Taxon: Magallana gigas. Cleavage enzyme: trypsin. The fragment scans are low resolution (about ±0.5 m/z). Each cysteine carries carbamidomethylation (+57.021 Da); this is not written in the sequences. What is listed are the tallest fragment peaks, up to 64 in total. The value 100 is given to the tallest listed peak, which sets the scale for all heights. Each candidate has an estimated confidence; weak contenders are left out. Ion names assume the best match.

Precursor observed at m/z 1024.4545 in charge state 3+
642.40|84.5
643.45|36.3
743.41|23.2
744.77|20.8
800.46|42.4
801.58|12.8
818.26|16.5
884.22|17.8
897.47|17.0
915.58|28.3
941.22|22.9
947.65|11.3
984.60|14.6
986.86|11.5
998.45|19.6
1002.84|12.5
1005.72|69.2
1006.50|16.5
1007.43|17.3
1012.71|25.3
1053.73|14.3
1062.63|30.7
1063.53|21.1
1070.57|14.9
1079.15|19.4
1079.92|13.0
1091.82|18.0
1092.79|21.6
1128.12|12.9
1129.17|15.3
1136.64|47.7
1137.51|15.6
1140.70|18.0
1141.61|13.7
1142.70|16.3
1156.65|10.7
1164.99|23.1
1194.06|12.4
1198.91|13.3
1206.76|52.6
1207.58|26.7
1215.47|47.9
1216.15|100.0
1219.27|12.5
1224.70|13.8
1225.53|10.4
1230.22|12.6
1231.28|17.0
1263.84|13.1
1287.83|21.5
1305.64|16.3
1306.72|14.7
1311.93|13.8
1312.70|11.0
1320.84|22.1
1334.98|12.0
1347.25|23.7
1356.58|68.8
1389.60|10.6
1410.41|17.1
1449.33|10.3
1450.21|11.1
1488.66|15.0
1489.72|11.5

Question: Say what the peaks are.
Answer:
* 642.40 = y_6
* 743.41 = y_7
* 800.46 = y_8
* 915.58 = y_9
* 1062.63 = y_10
* 1305.64 = y_12
* 947.65 = b_8
* 1389.60 = b_12
* 1488.66 = b_13
* 884.22 = b_15²⁺
* 941.22 = b_16²⁺
* 1079.15 = b_18²⁺
* 1136.64 = b_19²⁺
* 1164.99 = b_20²⁺
* 1215.47 = b_21²⁺
* 1320.84 = b_23²⁺
* 1356.58 = b_24²⁺
* 1449.33 = b_26²⁺
* 897.47 = y_9-H2O
* 1206.76 = b_21-H2O²⁺
* 1005.72 = y_18²⁺ or b_17²⁺
* 643.45 = y_6 13C
* 801.58 = y_8 13C
* 1063.53 = y_10 13C
* 1306.72 = y_12 13C
* 1489.72 = b_13 13C

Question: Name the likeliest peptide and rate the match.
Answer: GFTHYPEDDPMVVFMNEFDGTPLAGER
Assignment confidence: high, 99%
Competing matches: nothing close

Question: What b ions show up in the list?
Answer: b8, b12, b13, b15, b16, b18, b19, b20, b21, b23, b24 and b26.

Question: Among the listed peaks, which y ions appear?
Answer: y6, y7, y8, y9, y10 and y12.

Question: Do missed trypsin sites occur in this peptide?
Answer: No missed sites.